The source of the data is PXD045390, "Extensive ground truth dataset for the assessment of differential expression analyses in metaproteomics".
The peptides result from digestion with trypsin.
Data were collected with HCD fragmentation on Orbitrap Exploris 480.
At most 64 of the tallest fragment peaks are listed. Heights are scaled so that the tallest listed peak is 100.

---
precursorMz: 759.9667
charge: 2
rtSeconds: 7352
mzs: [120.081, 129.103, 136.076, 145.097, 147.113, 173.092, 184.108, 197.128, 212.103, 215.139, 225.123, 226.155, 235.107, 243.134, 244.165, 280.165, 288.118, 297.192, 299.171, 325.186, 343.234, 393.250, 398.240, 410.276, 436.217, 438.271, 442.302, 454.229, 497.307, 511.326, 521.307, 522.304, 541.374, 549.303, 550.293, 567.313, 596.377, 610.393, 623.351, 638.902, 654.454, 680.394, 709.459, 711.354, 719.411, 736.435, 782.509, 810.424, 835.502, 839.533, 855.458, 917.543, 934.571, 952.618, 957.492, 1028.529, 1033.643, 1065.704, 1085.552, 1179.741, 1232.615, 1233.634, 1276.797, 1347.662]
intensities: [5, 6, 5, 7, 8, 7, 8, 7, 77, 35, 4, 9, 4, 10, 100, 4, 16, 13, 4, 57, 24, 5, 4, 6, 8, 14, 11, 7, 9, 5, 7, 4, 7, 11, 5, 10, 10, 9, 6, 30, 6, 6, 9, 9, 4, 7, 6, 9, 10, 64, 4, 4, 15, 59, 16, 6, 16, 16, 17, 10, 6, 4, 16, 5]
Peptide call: ELPNILGQLVVVPK - 99%
Error: +0.5 ppm
Cleavages seen: 12 of 13
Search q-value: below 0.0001
Matched peaks: {"y1-H2O": 129.103, "y1": 147.113, "internal PN-CO": 184.108, "internal VP": 197.128, "internal PN": 212.103, "a2": 215.139, "b2-H2O": 225.123, "y2-H2O": 226.155, "b2": 243.134, "y2": 244.165, "internal LGQ": 299.171, "internal LPN": 325.186, "y3": 343.234, "internal NILG": 398.240, "b4-H2O": 436.217, "internal LPNI": 438.271, "y4": 442.302, "b4": 454.229, "y5": 541.374, "b5-H2O": 549.303, "b5": 567.313, "internal PNILGQ": 623.351, "y12++": 638.902, "y6": 654.454, "b6": 680.394, "b7-H2O": 719.411, "y7": 782.509, "y8": 839.533, "y9": 952.618, "y10": 1065.704, "y11": 1179.741, "y12": 1276.797}